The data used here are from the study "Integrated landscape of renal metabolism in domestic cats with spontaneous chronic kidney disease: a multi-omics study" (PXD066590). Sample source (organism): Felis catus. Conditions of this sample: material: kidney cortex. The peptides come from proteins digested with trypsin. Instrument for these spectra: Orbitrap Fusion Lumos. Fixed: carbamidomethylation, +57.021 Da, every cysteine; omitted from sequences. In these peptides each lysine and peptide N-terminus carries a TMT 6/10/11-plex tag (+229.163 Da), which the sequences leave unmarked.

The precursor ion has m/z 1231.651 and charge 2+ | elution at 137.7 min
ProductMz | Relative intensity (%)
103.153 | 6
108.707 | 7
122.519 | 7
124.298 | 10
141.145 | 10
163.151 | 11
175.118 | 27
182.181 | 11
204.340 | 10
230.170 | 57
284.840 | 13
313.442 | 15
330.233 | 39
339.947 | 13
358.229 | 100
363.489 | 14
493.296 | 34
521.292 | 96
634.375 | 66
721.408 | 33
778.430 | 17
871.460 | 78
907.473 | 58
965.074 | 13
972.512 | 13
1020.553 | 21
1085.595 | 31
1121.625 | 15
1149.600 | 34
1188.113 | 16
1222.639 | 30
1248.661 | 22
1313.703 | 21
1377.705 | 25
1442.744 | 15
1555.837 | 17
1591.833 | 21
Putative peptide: QYLSGELEVELTPQGTLAER
P(correct): 0.99
Next best: none
Modified residues: only the fixed ones | Chemical formula: C105[13C]4H177N26[15N]O37 | Explained intensity: 83% | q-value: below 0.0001 | Protein: Succinyl-CoA:3-ketoacid-coenzyme A transferase (OXCT1, A0ABI7Z1F6) | Residues whose order the peaks leave open: P13-E19
Annotation: y1 (175.118), y8 (871.460), y9 (972.512), y10 (1085.595), y12 (1313.703), y13 (1442.744), y14 (1555.837), b1 (358.229), b2 (521.292), b3 (634.375), b4 (721.408), b5 (778.430), b6 (907.473), b7 (1020.553), b8 (1149.600), b9 (1248.661), b10 (1377.705), b12 (1591.833), a1 (330.233), a2 (493.296), p-H2O++ (1222.639), cleaved tag (230.170)